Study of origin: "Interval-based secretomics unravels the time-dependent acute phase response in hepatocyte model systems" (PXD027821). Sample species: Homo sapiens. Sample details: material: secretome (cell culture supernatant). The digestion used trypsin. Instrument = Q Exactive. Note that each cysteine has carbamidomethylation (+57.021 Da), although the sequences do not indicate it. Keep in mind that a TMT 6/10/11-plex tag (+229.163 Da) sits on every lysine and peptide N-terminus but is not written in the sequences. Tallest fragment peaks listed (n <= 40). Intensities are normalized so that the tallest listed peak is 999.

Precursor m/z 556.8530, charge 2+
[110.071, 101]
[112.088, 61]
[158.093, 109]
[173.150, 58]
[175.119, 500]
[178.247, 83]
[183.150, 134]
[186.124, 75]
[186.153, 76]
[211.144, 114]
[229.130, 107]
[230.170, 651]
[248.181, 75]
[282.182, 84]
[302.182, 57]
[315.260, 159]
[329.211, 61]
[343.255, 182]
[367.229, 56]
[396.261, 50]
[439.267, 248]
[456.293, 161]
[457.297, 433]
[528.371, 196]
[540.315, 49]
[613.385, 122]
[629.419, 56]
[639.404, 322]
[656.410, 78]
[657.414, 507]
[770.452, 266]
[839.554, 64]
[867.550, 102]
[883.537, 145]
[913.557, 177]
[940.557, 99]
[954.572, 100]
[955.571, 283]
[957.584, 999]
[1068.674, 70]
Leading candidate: LNVTPLAR (prob. 0.99)
Modifications: only the fixed ones
Elemental formula: C47[13C]4H90N13[15N]O13
Calculated mass: 1111.6916 Da
Error: -0.2 ppm
Explained intensity: 63%
Backbone bonds with an ion: 5 of 7
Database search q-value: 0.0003
Organism: Homo sapiens
Fragment matches:
175.119 y1
456.293 y4
656.410 y6
770.452 y7
343.255 b1
457.297 b2
657.414 b4
867.550 b6
158.093 y1-NH3
229.130 y2-NH3
439.267 y4-NH3
540.315 y5-NH3
639.404 b4-H2O
315.260 a1
528.371 a3
629.419 a4
839.554 a6
183.150 PL-CO internal
211.144 PL internal
282.182 PLA internal
112.088 imm R-NH3
230.170 whole tag